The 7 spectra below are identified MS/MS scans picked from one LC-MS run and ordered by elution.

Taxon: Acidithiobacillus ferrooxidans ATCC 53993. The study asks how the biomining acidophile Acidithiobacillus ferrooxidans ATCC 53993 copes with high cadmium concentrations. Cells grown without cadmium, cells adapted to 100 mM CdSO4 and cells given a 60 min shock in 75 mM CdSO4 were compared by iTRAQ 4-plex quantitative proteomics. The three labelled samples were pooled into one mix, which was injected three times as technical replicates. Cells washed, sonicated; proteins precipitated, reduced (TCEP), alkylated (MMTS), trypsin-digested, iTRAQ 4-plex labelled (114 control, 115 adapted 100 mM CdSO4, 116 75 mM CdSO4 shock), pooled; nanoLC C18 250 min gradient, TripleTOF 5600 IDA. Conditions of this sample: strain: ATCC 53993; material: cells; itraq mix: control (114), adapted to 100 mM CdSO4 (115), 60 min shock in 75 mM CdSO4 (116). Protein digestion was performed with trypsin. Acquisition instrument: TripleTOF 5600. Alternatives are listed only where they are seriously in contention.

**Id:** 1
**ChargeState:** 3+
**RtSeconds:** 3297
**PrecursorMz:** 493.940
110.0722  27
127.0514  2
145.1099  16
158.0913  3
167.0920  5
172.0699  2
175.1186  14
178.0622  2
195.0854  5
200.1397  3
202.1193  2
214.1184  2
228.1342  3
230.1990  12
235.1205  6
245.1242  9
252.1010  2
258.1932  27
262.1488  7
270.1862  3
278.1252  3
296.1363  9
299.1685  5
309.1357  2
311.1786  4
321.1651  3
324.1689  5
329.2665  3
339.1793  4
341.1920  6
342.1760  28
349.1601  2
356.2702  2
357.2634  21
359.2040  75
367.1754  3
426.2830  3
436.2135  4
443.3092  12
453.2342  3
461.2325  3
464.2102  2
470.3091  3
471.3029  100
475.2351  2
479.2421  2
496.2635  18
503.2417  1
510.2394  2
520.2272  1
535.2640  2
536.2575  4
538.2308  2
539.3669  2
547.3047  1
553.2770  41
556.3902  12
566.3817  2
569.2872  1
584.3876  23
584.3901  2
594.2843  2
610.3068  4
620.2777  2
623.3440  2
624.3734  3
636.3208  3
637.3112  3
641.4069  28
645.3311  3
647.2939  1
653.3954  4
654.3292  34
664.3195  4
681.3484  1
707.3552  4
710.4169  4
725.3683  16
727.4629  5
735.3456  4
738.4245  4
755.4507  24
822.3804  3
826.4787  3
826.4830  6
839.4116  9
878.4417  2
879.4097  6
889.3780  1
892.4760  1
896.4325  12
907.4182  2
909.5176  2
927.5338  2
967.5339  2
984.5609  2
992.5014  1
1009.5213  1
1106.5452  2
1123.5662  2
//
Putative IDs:
- (+144.10)-LVNLGNATGHPSR, probability 0.99
Species: Acidithiobacillus ferrooxidans
Measured neutral mass: 1478.798 Da
Order not shown by the fragments: none
Fragment matches: 175.1186 (y1 +R); 262.1488 (y2 +S); 359.2040 (y3 +P); 496.2635 (y4 +H); 553.2770 (y5 +G); 654.3292 (y6 +T); 725.3683 (y7 +A); 839.4116 (y8 +N); 896.4325 (y9 +G); 1009.5213 (y10 +L); 1123.5662 (y11 +N); 258.1932 (b1 +(+144.10)-L); 357.2634 (b2 +V); 471.3029 (b3 +N); 584.3876 (b4 +L); 641.4069 (b5 +G); 755.4507 (b6 +N); 826.4830 (b7 +A); 927.5338 (b8 +T); 984.5609 (b9 +G); 158.0913 (y1-17); 245.1242 (y2-17); 341.1920 (y3-18); 342.1760 (y3-17); 479.2421 (y4-17); 535.2640 (y5-18); 536.2575 (y5-17); 636.3208 (y6-18); 637.3112 (y6-17); 707.3552 (y7-18); 822.3804 (y8-17); 879.4097 (y9-17); 992.5014 (y10-17); 1106.5452 (y11-17); 566.3817 (b4-18); 624.3734 (b5-17); 738.4245 (b6-17); 909.5176 (b8-18); 967.5339 (b9-17); 230.1990 (a1); 329.2665 (a2); 443.3092 (a3); 556.3902 (a4); 167.0920 (internal-GH-28); 172.0699 (internal-GN); 195.0854 (internal-GH); 200.1397 (internal-NL-28); 214.1184 (internal-VN); 228.1342 (internal-NL); 235.1205 (internal-HP); 278.1252 (internal-TGH-18); 296.1363 (internal-TGH); 110.0722 (imm H); 145.1099 (cleaved tag)

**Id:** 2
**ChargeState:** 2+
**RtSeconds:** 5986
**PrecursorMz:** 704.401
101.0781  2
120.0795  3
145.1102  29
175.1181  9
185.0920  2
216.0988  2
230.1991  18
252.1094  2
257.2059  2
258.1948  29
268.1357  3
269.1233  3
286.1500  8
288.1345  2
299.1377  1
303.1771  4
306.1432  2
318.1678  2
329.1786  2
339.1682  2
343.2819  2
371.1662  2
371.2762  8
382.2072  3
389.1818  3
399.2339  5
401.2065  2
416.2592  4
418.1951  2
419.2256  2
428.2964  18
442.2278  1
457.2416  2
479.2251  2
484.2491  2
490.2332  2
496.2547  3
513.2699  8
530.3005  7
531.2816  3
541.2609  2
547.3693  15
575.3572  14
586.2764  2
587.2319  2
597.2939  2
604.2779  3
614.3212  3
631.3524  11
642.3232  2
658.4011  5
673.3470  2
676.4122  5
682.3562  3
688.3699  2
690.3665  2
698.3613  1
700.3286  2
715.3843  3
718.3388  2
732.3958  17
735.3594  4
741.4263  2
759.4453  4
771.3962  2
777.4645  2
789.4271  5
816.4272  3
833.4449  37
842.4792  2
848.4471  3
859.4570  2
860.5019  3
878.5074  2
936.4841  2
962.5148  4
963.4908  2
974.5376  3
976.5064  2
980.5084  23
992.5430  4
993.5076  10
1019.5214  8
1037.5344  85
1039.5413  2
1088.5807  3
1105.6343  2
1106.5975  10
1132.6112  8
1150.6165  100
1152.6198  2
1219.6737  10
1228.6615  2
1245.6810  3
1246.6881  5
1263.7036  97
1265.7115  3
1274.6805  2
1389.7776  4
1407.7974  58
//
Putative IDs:
- (+144.10)-LLGFTTTNLQR, probability 0.99
Measured neutral mass: 1406.787 Da
Order not shown by the fragments: none
Fragment matches: 175.1181 (y1 +R); 303.1771 (y2 +Q); 416.2592 (y3 +L); 530.3005 (y4 +N); 631.3524 (y5 +T); 732.3958 (y6 +T); 833.4449 (y7 +T); 980.5084 (y8 +F); 1037.5344 (y9 +G); 1150.6165 (y10 +L); 258.1948 (b1 +(+144.10)-L); 371.2762 (b2 +L); 428.2964 (b3 +G); 676.4122 (b5 +FT); 777.4645 (b6 +T); 878.5074 (b7 +T); 992.5430 (b8 +N); 1105.6343 (b9 +L); 286.1500 (y2-17); 399.2339 (y3-17); 513.2699 (y4-17); 614.3212 (y5-17); 963.4908 (y8-17); 1019.5214 (y9-18); 1132.6112 (y10-18); 658.4011 (b5-18); 759.4453 (b6-18); 860.5019 (b7-18); 974.5376 (b8-18); 230.1991 (a1); 343.2819 (a2); 1407.7974 (precursor); 216.0988 (internal-TN); 288.1345 (internal-GFT-18); 306.1432 (internal-GFT); 329.1786 (internal-TNL); 419.2256 (internal-LGFT); 457.2416 (internal-TNLQ); 120.0795 (imm F); 145.1102 (cleaved tag)

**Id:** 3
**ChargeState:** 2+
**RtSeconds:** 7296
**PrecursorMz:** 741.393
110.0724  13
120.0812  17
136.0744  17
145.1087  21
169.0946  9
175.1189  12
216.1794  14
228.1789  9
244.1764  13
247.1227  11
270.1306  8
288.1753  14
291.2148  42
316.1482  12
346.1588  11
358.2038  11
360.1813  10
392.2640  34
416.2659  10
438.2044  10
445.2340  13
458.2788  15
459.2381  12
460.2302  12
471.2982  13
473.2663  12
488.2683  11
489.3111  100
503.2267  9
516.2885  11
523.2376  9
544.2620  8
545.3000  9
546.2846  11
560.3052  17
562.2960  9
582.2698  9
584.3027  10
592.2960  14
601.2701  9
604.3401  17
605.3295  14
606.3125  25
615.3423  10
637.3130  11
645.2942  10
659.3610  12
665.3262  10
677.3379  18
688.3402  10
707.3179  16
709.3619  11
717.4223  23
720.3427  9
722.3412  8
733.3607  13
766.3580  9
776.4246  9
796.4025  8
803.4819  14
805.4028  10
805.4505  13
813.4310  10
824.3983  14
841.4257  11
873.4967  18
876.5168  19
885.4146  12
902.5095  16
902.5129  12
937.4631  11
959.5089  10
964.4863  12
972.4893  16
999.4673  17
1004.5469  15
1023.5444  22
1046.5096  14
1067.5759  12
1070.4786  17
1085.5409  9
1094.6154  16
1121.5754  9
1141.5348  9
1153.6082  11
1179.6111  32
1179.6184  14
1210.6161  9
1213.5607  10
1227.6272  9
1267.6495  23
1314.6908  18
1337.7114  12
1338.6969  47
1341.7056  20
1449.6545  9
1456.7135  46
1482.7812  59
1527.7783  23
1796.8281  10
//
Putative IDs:
- (+144.10)-AGGEFAFIEQLR, probability 0.90
Species: Acidithiobacillus ferrooxidans
Measured neutral mass: 1480.771 Da
Order not shown by the fragments: A1-E4, Q10-L11
Fragment matches: 175.1189 (y1 +R); 416.2659 (y3 +QL); 545.3000 (y4 +E); 805.4505 (y6 +FI); 1023.5444 (y8 +FA); 459.2381 (b4); 606.3125 (b5 +F); 677.3379 (b6 +A); 824.3983 (b7 +F); 120.0812 (imm F); 145.1087 (cleaved tag)

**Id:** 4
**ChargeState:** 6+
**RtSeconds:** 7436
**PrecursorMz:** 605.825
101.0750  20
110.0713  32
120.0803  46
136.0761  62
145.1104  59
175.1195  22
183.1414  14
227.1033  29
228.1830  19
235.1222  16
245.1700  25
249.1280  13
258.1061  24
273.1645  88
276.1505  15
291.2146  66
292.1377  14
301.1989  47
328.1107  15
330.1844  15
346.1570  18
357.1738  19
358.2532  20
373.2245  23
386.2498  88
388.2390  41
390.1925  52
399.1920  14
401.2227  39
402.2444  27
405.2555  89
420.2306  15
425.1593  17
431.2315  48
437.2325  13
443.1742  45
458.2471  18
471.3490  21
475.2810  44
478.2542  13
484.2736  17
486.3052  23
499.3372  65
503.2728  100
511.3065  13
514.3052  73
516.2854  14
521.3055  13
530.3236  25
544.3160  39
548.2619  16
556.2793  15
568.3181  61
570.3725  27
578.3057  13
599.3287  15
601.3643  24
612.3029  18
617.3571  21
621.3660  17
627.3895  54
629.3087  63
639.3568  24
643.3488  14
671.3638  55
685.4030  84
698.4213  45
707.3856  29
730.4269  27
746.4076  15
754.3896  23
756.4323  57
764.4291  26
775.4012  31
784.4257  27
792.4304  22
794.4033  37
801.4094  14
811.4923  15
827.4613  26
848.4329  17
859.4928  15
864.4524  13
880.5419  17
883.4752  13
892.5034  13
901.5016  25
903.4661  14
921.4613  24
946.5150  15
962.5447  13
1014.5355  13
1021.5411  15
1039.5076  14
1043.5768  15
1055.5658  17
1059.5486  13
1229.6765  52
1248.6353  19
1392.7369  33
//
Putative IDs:
- (+144.10)-QILADAAVEQYVK(+144.10)EHPIPETDIQNAYNK(+144.10), probability 0.99
Species: Acidithiobacillus ferrooxidans
Measured neutral mass: 3628.906 Da
Order not shown by the fragments: V8-E9, Q10-K13, E14-P16, I17-P18, E19-N24
Fragment matches: 291.2146 (y1 +K(+144.10)); 405.2555 (y2 +N); 568.3181 (y3 +Y); 639.3568 (y4 +A); 775.4012 (y12^2+); 273.1645 (b1 +(+144.10)-Q); 386.2498 (b2 +I); 499.3372 (b3 +L); 570.3725 (b4 +A); 685.4030 (b5 +D); 756.4323 (b6 +A); 827.4613 (b7 +A); 1055.5658 (b9 +VE); 859.4928 (b13^2+); 764.4291 (b18^3+); 1021.5411 (b25^3+); 276.1505 (y3-17^2+); 245.1700 (a1); 358.2532 (a2); 471.3490 (a3); 258.1061 (internal-ADA); 357.1738 (internal-VEQ); 443.1742 (internal-PETD); 110.0713 (imm H); 136.0761 (imm Y); 145.1104 (cleaved tag)
Probable co-eluting peptide: (+144.10)-M(+15.99)QQLNPSEISELIR (3+, m/z 606.64): 175.1195 (y1); 548.2619 (b3); 617.3571 (y5); 946.5150 (y8); 1043.5768 (y9)

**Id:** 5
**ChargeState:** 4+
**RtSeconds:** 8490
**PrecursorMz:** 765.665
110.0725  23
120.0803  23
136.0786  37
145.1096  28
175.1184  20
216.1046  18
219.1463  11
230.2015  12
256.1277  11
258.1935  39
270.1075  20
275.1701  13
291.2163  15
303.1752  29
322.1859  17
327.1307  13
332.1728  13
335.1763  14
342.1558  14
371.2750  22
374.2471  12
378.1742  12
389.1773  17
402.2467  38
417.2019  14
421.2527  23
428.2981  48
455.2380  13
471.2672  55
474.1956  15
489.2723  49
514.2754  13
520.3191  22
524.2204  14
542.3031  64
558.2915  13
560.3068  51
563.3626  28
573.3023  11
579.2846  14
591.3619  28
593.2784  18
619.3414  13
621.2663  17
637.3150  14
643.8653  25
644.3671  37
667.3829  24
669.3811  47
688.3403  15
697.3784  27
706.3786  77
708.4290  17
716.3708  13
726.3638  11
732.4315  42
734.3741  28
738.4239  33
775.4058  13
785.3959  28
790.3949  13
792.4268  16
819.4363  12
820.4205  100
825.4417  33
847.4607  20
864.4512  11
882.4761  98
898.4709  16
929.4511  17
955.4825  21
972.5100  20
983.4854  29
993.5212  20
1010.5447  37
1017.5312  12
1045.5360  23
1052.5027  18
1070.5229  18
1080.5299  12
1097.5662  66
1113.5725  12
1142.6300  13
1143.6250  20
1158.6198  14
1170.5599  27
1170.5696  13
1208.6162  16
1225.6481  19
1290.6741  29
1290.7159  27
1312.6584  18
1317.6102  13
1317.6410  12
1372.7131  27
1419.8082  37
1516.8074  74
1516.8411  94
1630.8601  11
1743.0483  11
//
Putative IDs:
- (+144.10)-GTVSAHPDGFGFLIPEGGGK(+144.10)DLFLSPR, probability 0.99
Species: Acidithiobacillus ferrooxidans
Measured neutral mass: 3058.631 Da
Order not shown by the fragments: G1-T2, P7-D8, G9-G11, P15-E16, G17-K20, F23-P26
Fragment matches: 175.1184 (y1 +R); 619.3414 (y5); 732.4315 (y6 +L); 847.4607 (y7 +D); 1290.7159 (y11); 1516.8074 (y13 +PE); 303.1752 (b2 +(+144.10)-GT); 402.2467 (b3 +V); 489.2723 (b4 +S); 560.3068 (b5 +A); 697.3784 (b6 +H); 455.2380 (b8^2+ +PD); 1170.5696 (b11 +GFG); 1317.6410 (b12 +F); 471.2672 (b4-18); 542.3031 (b5-18); 374.2471 (a3); 270.1075 (internal-PDG); 474.1956 (internal-PDGFG); 621.2663 (internal-PDGFGF); 110.0725 (imm H); 120.0803 (imm F); 145.1096 (cleaved tag)

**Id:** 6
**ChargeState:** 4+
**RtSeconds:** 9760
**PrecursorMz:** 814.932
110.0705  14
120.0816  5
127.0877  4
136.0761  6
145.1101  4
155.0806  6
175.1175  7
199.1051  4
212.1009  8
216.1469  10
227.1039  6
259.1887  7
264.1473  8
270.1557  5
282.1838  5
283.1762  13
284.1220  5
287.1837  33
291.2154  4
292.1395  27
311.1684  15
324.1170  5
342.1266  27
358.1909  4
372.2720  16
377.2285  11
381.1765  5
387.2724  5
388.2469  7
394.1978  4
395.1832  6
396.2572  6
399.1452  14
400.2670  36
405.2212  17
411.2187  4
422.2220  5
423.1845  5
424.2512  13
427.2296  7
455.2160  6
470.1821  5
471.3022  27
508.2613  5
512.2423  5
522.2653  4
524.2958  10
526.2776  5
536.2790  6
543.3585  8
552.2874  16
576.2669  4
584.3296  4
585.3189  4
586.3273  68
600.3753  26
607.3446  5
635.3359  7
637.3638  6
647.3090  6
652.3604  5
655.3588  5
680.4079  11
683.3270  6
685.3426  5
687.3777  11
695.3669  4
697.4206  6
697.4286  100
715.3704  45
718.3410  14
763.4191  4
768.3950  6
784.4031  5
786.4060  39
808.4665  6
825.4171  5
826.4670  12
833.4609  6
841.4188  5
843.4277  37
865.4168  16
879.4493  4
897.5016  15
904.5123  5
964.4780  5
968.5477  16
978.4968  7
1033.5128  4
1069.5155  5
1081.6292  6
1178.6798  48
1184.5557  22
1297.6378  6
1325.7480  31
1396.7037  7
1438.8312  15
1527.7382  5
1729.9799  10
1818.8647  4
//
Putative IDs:
- (+144.10)-AAIADEAGPEDIVMPGHIFPLAAEPGGVLVR, probability 0.99
Species: Acidithiobacillus ferrooxidans
Measured neutral mass: 3255.699 Da
Order not shown by the fragments: P9-E10, P15-H17, G27-V28, L29-V30
Fragment matches: 175.1175 (y1 +R); 387.2724 (y3 +LV); 543.3585 (y5 +GV); 600.3753 (y6 +G); 697.4286 (y7 +P); 826.4670 (y8 +E); 897.5016 (y9 +A); 968.5477 (y10 +A); 1081.6292 (y11 +L); 1178.6798 (y12 +P); 1325.7480 (y13 +F); 1438.8312 (y14 +I); 1729.9799 (y17 +PGH); 216.1469 (b1 +(+144.10)-A); 287.1837 (b2 +A); 400.2670 (b3 +I); 471.3022 (b4 +A); 586.3273 (b5 +D); 715.3704 (b6 +E); 786.4060 (b7 +A); 843.4277 (b8 +G); 1069.5155 (b10 +PE); 1184.5557 (b11 +D); 1297.6378 (b12 +I); 1396.7037 (b13 +V); 1527.7382 (b14 +M); 1818.8647 (b17 +PGH); 680.4079 (y7-17); 808.4665 (y8-18); 405.2212 (y8-17^2+); 768.3950 (b7-18); 825.4171 (b8-18); 259.1887 (a2); 372.2720 (a3); 687.3777 (a6); 155.0806 (internal-GP); 212.1009 (internal-PGG); 284.1220 (internal-GPE); 292.1395 (internal-PGH); 311.1684 (internal-PGGV); 324.1170 (internal-PED-18); 342.1266 (internal-PED); 399.1452 (internal-GPED); 424.2512 (internal-PGGVL); 552.2874 (internal-PGHIF); 110.0705 (imm H); 120.0816 (imm F); 145.1101 (cleaved tag)

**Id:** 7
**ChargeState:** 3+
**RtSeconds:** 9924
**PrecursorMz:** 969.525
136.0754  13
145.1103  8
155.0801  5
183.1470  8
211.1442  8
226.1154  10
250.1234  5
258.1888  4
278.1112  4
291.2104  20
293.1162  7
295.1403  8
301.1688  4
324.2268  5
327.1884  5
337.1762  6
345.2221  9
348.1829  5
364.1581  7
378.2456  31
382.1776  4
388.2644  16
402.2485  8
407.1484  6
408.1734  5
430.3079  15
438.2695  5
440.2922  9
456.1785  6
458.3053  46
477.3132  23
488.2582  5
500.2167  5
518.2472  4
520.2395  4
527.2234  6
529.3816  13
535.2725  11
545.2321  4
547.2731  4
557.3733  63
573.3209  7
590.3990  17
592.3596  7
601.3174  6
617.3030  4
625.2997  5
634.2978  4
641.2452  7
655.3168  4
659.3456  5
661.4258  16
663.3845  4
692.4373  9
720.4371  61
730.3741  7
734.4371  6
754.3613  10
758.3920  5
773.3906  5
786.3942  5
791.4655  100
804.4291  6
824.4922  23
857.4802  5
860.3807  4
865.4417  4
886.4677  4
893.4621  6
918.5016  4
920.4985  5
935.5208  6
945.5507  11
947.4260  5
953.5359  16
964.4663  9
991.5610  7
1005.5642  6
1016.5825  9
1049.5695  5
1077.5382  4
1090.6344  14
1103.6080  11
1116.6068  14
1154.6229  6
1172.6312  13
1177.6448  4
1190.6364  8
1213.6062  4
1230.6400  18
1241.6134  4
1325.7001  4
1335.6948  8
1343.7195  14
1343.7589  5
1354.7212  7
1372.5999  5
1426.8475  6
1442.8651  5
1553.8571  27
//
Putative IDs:
- (+144.10)-ISLVYAPGASSYPIINYEYAIVSK(+144.10), probability 0.99
Species: Acidithiobacillus ferrooxidans
Measured neutral mass: 2905.553 Da
Order not shown by the fragments: P7-G8, P13-I14
Fragment matches: 291.2104 (y1 +K(+144.10)); 378.2456 (y2 +S); 477.3132 (y3 +V); 590.3990 (y4 +I); 661.4258 (y5 +A); 824.4922 (y6 +Y); 953.5359 (y7 +E); 1116.6068 (y8 +Y); 1230.6400 (y9 +N); 1343.7195 (y10 +I); 1553.8571 (y12 +PI); 258.1888 (b1 +(+144.10)-I); 345.2221 (b2 +S); 458.3053 (b3 +L); 557.3733 (b4 +V); 720.4371 (b5 +Y); 791.4655 (b6 +A); 945.5507 (b8 +PG); 1016.5825 (b9 +A); 1103.6080 (b10 +S); 1190.6364 (b11 +S); 935.5208 (y7-18); 1213.6062 (y9-17); 1325.7001 (y10-18); 893.4621 (y14-18^2+); 1049.5695 (y18-18^2+); 440.2922 (b3-18); 1172.6312 (b11-18); 1335.6948 (b12-18); 430.3079 (a3); 529.3816 (a4); 692.4373 (a5); 155.0801 (internal-PG); 183.1470 (internal-PI-28); 211.1442 (internal-PI); 226.1154 (internal-APG); 278.1112 (internal-NY); 324.2268 (internal-PII); 438.2695 (internal-PIIN); 520.2395 (internal-INYE); 730.3741 (internal-PIINYE); 136.0754 (imm Y)